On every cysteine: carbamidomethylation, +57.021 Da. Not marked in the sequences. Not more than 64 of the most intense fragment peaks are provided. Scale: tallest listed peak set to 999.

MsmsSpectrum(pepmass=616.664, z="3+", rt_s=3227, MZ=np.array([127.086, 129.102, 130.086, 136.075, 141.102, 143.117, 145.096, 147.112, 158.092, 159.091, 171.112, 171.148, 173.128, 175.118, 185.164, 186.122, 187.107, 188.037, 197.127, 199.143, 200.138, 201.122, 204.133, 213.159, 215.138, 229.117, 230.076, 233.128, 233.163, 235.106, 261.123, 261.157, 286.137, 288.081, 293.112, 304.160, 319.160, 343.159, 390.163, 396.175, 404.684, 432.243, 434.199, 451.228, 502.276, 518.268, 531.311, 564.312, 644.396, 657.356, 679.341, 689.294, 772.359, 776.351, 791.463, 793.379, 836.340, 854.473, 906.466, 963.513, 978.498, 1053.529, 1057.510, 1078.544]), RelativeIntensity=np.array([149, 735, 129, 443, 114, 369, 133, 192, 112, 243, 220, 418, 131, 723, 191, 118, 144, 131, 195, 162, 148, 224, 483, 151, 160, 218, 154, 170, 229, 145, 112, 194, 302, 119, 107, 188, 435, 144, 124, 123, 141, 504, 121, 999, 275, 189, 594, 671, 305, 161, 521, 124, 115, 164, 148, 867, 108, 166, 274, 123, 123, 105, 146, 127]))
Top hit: AKQTVEIDGDFLVLDGK (confidence 0.99)
Formula: C82H134N20O28; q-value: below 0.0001; Measured neutral mass: 1846.970 Da
Fragment annotation:
y1-H2O	129.102
y1-NH3	130.086
y1	147.112
y2-H2O	186.122
y2-NH3	187.107
b2	200.138
y2	204.133
internal-IDG	286.137
internal-DGD	288.081
y3	319.160
y4	432.243
y5	531.311
y6	644.396
b6	657.356
y7	791.463
y9	963.513
b10	1057.510
y10	1078.544

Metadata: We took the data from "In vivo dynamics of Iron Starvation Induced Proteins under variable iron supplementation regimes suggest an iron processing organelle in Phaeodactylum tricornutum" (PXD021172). Sample origin: Phaeodactylum tricornutum. Sample details: material: cells. The proteins underwent trypsin digestion. Instrument of acquisition: Q Exactive Plus.